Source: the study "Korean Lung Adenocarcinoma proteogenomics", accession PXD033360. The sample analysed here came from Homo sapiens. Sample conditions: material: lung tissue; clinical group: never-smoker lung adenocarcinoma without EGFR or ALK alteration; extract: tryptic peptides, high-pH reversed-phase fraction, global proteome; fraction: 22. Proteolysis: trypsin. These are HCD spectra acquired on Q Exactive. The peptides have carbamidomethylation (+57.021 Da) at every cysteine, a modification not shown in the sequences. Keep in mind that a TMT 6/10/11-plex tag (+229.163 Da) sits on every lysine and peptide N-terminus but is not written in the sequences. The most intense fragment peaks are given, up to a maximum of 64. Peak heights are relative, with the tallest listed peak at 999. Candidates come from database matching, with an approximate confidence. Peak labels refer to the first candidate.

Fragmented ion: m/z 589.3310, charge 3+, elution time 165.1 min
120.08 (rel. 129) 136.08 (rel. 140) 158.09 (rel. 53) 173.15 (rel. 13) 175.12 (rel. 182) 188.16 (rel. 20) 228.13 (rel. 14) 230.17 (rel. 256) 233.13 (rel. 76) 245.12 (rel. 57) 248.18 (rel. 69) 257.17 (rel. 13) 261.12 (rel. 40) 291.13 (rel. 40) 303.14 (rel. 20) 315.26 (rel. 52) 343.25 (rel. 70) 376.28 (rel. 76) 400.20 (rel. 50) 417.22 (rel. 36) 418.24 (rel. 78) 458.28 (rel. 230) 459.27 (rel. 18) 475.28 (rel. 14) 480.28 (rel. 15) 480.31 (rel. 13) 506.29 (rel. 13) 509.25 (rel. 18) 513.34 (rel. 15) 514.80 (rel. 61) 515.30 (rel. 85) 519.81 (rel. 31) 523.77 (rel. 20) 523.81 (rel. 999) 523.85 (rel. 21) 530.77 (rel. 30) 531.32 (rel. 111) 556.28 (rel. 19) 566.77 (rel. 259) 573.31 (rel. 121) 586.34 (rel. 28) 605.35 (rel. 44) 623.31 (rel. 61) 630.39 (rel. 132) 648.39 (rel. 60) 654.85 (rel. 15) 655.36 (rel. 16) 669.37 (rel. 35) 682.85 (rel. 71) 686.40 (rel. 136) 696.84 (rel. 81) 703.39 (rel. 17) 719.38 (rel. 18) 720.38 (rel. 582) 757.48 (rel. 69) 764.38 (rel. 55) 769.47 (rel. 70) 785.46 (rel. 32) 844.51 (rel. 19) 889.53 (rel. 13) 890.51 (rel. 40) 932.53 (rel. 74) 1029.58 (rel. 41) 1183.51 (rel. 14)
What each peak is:
ion	m/z
y1+	175.12
y4+	418.24
y5+	531.32
y6+	630.39
y8++	475.28
y9++	523.81
y11++	654.85
b1+	343.25
b2+	458.28
b3+	605.35
b4+	720.38
b10++	703.39
y1-NH3+	158.09
y2-NH3+	245.12
y7-NH3+	769.47
y8-NH3+	932.53
y9-NH3+	1029.58
y9-H2O++	514.80
y9-NH3++	515.30
a1+	315.26
PY-CO internal	233.13
PY internal	261.12
PYR internal	417.22
PYRVLG internal	686.40
immonium F	120.08
immonium Y	136.08
whole tag	230.17
y11++ 13C	655.36
Peptide: LDFDPYRVLGVSR (confident, 99%)
Modifications: only the fixed ones | Mass error: -0.8 ppm | Intensity explained: 72% | Backbone bonds with an ion: 10 of 12 | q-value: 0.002 | Cleavage: one end was not made by the enzyme